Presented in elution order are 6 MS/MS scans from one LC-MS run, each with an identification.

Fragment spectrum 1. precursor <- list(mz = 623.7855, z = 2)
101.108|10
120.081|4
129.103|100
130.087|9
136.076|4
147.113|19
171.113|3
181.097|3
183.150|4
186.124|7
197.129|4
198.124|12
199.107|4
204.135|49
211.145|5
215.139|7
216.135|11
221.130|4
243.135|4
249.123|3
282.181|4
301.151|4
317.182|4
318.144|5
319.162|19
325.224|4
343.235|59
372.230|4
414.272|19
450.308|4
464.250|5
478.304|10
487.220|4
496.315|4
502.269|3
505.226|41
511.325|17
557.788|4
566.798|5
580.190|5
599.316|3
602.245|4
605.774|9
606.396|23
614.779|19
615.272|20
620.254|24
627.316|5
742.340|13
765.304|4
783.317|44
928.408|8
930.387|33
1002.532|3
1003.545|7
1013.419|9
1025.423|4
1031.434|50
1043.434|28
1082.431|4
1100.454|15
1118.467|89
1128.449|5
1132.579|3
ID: KSTFYDGEDGK (confidence 99%)
Mods: none; Precursor mass error: +4.1 ppm; Bonds covered: 9 of 10; Protein's organism: Methanococcus maripaludis; Precursor neutral mass: 1245.556 Da
Matched peaks:
- 101.11: a1
- 120.08: F immonium
- 129.10: y1-18
- 130.09: y1-17
- 136.08: Y immonium
- 147.11: y1
- 186.12: y2-18
- 198.12: b2-18
- 199.11: b2-17
- 204.14: y2
- 216.14: b2
- 221.13: TF-28 internal
- 249.12: TF internal
- 301.15: y3-18
- 317.18: b3
- 319.16: y3
- 464.25: b4
- 487.22: y5-18
- 505.23: y5
- 599.32: a5
- 602.25: y6-18
- 614.78: p-18(2+)
- 615.27: p-17(2+)
- 620.25: y6
- 627.32: b5
- 742.34: b6
- 765.30: y7-18
- 783.32: y7
- 928.41: b8
- 930.39: y8
- 1013.42: y9-18
- 1025.42: b9-18
- 1031.43: y9
- 1043.43: b9
- 1100.45: b10
- 1118.47: y10

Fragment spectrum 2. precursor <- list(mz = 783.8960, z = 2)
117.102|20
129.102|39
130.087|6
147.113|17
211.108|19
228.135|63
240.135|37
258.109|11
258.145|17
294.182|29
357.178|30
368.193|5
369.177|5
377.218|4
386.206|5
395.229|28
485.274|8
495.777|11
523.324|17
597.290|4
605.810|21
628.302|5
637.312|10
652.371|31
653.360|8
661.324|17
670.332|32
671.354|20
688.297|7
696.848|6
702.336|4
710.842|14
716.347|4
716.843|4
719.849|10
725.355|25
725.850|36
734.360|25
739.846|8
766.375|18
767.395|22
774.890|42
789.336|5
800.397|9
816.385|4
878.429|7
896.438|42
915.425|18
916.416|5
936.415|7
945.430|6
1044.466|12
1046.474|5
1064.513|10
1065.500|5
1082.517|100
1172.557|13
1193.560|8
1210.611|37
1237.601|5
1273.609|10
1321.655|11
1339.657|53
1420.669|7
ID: VQEKWEDEKTFK (confidence 99%)
Mods: none; Precursor mass error: +3.1 ppm; Bonds covered: 11 of 11; Protein's organism: Methanococcus maripaludis; Precursor neutral mass: 1565.777 Da
Matched peaks:
- 129.10: y1-18
- 130.09: y1-17
- 147.11: y1
- 211.11: b2-17
- 228.14: b2
- 240.14: EK-18 internal
- 258.11: QE internal
- 258.15: EK internal
- 294.18: y2
- 357.18: b3
- 368.19: QEK-18 internal
- 377.22: y3-18
- 386.21: QEK internal
- 395.23: y3
- 485.27: b4
- 523.32: y4
- 605.81: y9(2+)
- 628.30: b10-18(2+)
- 637.31: b10(2+)
- 652.37: y5
- 661.32: y10-18(2+)
- 670.33: y10(2+)
- 671.35: b5
- 702.34: b11-17(2+)
- 710.84: b11(2+)
- 725.36: y11-18(2+)
- 725.85: y11-17(2+)
- 734.36: y11(2+)
- 767.40: y6
- 774.89: p-18(2+)
- 800.40: b6
- 878.43: y7-18
- 896.44: y7
- 915.43: b7
- 1044.47: b8
- 1064.51: y8-18
- 1065.50: y8-17
- 1082.52: y8
- 1172.56: b9
- 1210.61: y9
- 1273.61: b10
- 1321.66: y10-18
- 1339.66: y10
- 1420.67: b11

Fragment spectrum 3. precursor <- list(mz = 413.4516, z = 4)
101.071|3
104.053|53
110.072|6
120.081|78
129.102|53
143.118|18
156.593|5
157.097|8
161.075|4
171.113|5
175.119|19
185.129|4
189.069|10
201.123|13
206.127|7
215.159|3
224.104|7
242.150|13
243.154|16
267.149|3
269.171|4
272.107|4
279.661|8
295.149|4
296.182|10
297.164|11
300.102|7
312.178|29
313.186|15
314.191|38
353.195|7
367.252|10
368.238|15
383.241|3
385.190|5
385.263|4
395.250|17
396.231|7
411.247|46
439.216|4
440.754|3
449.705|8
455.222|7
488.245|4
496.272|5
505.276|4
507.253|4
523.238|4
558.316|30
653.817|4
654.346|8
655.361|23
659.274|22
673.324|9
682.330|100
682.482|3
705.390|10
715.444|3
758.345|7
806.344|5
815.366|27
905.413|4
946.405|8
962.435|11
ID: MGVGSRGEGDFFVHR (confidence 99%)
Mods: none; Precursor mass error: +2.4 ppm; Bonds covered: 10 of 14; Protein's organism: Methanococcus maripaludis; Precursor neutral mass: 1649.777 Da
Matched peaks:
- 104.05: M immonium
- 110.07: H immonium
- 120.08: F immonium
- 129.10: GV-28 internal
- 156.59: y2(2+)
- 157.10: GV internal
- 161.08: a2
- 175.12: y1
- 189.07: b2
- 206.13: y3(2+)
- 279.66: y4(2+)
- 295.15: y2-17
- 312.18: y2
- 353.20: y5(2+)
- 411.25: y3
- 439.22: y7(2+)
- 455.22: y12(3+)
- 488.25: y13(3+)
- 507.25: y14(3+)
- 558.32: y4
- 653.82: y11(2+)
- 673.32: y12-18(2+)
- 682.33: y12(2+)
- 705.39: y5
- 946.41: b10

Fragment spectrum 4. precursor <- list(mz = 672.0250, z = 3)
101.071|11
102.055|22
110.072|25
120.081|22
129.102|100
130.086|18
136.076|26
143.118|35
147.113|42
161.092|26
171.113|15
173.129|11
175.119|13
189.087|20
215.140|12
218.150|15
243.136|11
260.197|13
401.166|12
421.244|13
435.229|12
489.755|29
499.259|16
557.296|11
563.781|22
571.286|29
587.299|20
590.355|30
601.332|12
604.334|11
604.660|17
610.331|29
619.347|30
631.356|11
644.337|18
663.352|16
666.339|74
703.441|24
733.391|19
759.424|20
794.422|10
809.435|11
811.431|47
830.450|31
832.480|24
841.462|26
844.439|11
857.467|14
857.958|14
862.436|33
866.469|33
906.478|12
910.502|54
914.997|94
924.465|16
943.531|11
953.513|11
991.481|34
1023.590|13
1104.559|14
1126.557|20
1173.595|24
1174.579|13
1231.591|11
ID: KLNPATGEVLEENPDFLK (confidence 90%)
Mods: none; Precursor mass error: +5.6 ppm; Bonds covered: 8 of 17; Protein's organism: Methanococcus maripaludis; Precursor neutral mass: 2013.053 Da
Matched peaks:
- 102.06: E immonium
- 120.08: F immonium
- 129.10: y1-18
- 130.09: y1-17
- 147.11: y1
- 260.20: y2
- 601.33: y5-18
- 619.35: y5
- 733.39: y6
- 811.43: b8
- 862.44: y7
- 910.50: b9
- 991.48: y8
- 1023.59: b10
- 1104.56: y9
Further peaks fit a co-eluting peptide: GIDDLAQHYLAK, charge 2, m/z 672.35; its peaks: b2 171.11, y2 218.15, b4 401.17, y5 631.36, y7 830.45, b10 1126.56, y10 1173.60

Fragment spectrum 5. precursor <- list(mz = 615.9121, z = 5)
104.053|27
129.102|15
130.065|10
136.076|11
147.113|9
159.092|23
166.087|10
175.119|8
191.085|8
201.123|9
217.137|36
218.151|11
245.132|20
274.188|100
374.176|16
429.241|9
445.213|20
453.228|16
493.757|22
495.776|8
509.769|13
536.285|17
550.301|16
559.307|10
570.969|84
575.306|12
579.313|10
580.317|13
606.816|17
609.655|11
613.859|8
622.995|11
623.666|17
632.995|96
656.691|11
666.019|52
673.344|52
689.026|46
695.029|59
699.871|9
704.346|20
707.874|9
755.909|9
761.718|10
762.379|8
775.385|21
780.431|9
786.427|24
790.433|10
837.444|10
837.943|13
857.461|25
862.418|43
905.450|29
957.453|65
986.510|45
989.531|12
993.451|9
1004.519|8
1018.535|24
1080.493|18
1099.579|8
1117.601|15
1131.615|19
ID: RGSSGSTRPLRTEVPEWVSMSAEDIEAK (confidence 90%)
Mods: none; Precursor mass error: +4.9 ppm; Bonds covered: 11 of 27; Protein's organism: Methanococcus maripaludis; Precursor neutral mass: 3074.524 Da
Matched peaks:
- 104.05: M immonium
- 129.10: y1-18
- 147.11: y1
- 159.09: W immonium
- 201.12: y2-17
- 218.15: y2
- 445.21: b5
- 570.97: b16(3+)
- 575.31: y5
- 633.00: b17(3+)
- 666.02: b18(3+)
- 695.03: b19(3+)
- 704.35: y6
- 775.39: y7
- 862.42: y8
- 993.45: y9
- 1080.49: y10
Further peaks fit a co-eluting peptide: MLEALHFDVR, charge 2, m/z 615.82; its peaks: y1 175.12, b2 245.13, y2 274.19, b3 374.18, y4 536.29, y5 673.34, y6 786.43, y7 857.46, b8 957.45, y8 986.51

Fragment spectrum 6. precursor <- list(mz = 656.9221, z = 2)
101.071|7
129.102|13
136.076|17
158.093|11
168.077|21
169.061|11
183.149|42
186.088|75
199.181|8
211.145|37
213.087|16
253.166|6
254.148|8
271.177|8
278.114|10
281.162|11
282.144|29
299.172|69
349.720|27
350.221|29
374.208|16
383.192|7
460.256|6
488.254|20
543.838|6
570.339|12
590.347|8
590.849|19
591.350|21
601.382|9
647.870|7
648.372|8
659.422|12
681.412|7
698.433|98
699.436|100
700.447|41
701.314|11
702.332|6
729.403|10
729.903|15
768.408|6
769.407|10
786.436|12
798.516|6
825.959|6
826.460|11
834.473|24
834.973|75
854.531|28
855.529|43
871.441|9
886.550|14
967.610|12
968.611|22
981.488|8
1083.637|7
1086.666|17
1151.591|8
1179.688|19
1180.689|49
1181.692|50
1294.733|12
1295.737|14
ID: ILSINISGIVKR (confidence 90%)
Mods: none; Precursor mass error: +4.4 ppm; Bonds covered: 3 of 11; Protein's organism: Methanococcus maripaludis; Precursor neutral mass: 1311.830 Da
Matched peaks:
- 158.09: y1-17
- 199.18: a2
- 543.84: y10(2+)
- 659.42: y6
- 886.55: y8
- 1086.67: y10
Further peaks fit a co-eluting peptide: QGIPLYNPDIGVPLGQRK, charge 3, m/z 655.70; its peaks: b2 186.09, b3 299.17, y5 601.38, y6 698.43, y9 967.61, y11 1179.69

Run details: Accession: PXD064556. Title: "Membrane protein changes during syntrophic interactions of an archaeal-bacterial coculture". The study covers Nitratidesulfovibrio vulgaris str. Hildenborough and Methanococcus maripaludis S2. The sample: treatment: monoculture; material: whole cells; medium: CCMA medium, anaerobic, 37 °C; time: stationary phase. Digestion enzyme: trypsin. Instrument and fragmentation method: Orbitrap Exploris 480, HCD.